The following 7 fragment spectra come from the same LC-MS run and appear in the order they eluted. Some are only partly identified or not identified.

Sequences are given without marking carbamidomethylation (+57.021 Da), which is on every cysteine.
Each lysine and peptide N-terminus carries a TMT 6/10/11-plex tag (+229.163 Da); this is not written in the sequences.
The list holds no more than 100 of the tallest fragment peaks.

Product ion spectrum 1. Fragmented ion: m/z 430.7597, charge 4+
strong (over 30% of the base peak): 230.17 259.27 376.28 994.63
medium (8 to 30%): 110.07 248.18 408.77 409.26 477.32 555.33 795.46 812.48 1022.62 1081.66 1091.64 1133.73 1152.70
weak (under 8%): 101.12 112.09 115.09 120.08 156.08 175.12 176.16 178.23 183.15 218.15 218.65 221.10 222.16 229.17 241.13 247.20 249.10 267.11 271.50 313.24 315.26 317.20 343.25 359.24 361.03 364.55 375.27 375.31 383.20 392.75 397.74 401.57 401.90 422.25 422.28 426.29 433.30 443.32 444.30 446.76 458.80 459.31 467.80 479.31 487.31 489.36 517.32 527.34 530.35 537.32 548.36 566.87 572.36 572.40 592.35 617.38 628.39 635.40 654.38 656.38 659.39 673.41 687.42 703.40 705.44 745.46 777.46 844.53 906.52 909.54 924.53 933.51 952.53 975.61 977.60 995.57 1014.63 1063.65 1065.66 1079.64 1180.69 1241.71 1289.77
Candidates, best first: no reliable match

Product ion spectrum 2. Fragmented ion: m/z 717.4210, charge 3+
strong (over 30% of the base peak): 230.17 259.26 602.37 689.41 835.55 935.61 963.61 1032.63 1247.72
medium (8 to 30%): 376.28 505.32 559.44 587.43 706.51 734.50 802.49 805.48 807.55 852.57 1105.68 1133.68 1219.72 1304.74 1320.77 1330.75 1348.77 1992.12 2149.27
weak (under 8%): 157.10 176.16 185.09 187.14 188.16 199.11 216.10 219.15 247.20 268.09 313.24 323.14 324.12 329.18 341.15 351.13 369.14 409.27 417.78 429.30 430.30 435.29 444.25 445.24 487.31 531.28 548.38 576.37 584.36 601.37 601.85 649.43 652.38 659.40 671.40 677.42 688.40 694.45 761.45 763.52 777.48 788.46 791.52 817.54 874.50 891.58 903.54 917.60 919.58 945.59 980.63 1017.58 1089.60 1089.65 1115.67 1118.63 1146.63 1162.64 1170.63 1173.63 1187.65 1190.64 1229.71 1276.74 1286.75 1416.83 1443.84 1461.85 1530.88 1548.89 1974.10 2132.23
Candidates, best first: none found

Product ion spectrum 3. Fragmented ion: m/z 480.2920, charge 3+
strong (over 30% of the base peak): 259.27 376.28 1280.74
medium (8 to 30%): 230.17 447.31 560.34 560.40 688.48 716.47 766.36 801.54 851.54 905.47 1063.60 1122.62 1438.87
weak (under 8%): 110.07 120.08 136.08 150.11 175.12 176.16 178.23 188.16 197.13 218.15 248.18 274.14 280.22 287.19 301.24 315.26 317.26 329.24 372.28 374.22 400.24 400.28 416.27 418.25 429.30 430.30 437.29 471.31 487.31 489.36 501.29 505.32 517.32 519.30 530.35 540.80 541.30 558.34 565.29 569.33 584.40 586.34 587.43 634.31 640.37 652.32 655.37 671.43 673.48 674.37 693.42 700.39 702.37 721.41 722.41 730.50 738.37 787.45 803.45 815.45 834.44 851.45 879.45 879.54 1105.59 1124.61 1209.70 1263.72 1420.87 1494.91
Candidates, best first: none found

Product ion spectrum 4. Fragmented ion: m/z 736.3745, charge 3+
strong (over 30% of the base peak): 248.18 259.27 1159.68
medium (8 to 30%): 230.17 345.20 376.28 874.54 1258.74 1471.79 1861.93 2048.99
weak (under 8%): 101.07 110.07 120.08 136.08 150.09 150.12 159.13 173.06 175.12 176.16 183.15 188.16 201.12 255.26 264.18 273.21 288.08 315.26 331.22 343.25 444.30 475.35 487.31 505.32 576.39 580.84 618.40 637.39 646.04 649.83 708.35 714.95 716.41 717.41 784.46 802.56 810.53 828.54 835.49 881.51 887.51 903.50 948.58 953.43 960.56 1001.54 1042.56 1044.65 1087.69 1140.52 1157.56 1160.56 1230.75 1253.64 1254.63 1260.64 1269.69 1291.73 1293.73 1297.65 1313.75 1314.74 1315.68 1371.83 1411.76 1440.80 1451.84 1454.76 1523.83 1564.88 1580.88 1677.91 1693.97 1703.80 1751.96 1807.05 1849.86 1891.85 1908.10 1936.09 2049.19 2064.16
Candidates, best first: unknown

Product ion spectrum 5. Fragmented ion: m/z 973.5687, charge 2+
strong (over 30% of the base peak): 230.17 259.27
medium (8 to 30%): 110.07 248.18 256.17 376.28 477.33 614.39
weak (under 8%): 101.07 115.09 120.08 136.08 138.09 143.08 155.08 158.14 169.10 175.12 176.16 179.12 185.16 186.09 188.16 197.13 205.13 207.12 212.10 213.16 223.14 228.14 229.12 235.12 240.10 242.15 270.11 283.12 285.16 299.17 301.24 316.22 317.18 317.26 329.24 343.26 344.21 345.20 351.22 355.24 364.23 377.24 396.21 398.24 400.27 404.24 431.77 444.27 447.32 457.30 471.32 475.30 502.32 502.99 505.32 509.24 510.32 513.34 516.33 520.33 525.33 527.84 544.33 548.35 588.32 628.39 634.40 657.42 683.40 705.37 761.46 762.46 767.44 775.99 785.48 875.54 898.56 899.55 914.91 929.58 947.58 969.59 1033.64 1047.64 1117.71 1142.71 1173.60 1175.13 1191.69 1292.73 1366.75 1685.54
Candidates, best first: no confident match

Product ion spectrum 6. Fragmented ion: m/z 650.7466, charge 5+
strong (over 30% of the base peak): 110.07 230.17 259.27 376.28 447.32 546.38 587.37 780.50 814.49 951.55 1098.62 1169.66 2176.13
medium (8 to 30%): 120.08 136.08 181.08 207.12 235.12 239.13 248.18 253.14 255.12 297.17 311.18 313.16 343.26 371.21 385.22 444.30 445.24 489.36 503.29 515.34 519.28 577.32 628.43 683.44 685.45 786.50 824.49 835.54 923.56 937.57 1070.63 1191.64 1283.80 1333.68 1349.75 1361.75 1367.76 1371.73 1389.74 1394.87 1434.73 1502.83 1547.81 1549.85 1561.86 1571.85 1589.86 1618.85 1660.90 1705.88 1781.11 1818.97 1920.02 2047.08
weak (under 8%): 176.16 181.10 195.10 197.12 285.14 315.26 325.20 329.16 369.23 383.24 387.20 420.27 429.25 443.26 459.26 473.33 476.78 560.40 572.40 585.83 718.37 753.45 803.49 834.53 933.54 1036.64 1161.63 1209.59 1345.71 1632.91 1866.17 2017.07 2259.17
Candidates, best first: none found

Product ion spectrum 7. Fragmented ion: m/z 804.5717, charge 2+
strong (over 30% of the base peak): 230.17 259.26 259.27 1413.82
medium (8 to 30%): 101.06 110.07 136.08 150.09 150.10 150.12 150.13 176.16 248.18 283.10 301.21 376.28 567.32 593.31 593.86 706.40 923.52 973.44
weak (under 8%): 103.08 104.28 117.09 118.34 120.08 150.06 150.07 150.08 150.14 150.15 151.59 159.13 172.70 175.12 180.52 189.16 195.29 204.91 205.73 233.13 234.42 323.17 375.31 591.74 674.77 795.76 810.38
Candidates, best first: none found

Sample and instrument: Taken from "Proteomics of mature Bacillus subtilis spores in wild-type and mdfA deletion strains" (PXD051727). Derived from Bacillus subtilis PY79. Sample conditions: strain: PY79; material: mature spores; extract: high pH reversed-phase peptide fraction; fraction: 6. The digesting enzyme was trypsin. Note that the instrument was Orbitrap Fusion.